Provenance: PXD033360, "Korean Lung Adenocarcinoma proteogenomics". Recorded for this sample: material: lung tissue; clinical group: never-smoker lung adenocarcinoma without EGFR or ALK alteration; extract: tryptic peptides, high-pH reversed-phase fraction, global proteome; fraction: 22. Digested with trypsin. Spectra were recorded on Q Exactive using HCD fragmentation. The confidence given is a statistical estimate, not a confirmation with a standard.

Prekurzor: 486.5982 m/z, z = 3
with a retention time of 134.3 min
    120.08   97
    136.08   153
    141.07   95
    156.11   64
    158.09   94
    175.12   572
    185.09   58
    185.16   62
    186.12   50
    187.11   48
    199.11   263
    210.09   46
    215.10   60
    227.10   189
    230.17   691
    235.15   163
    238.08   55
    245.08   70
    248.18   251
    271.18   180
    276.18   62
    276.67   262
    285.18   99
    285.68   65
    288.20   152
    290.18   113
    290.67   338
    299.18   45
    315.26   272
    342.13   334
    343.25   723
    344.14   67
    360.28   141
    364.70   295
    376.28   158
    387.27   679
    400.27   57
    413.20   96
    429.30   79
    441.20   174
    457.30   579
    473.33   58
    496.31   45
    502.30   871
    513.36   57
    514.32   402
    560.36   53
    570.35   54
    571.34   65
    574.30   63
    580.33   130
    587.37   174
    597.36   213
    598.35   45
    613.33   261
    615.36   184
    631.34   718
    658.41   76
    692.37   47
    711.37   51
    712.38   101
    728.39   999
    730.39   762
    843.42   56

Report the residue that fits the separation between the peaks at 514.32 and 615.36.
Spacing 101.04 -> threonine (T), residue mass 101.05.

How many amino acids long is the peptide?
It has 11 residues.

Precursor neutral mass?
Subtract 1.00728 from the m/z and multiply the result by 3: 1456.773 Da.

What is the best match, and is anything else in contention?
[TMT6plex]-LNGTDPEDVIR (prob. 99%)

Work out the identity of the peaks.
y1-NH3+ 158.09; y1+ 175.12; int(DV-CO) 187.11; int(PE-CO) 199.11; int(DV) 215.10; int(PE) 227.10; cleaved tag 230.17; int(ED) 245.08; y2-NH3+ 271.18; y2+ 288.20; a1+ 315.26; int(DPE) 342.13; b1+ 343.25; int(EDV) 344.14; y6++ 364.70; y3+ 387.27; a2+ 429.30; int(PEDV) 441.20; b2+ 457.30; b3-H2O+ 496.31; y4+ 502.30; b3+ 514.32; a4+ 587.37; b4-H2O+ 597.36; y5-H2O+ 613.33; b4+ 615.36; y5+ 631.34; y6-NH3+ 711.37; b5-H2O+ 712.38; y6+ 728.39; b5+ 730.39; y7+ 843.42

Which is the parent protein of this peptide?
Myosin regulatory light polypeptide 9 (MYL9, P24844), residues 94 to 104 (not unique: other genes encoding it, 2).

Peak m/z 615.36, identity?
You are looking at b4+ at m/z 615.36, which corresponds to the first 4 residues (LNGT), charge 1+.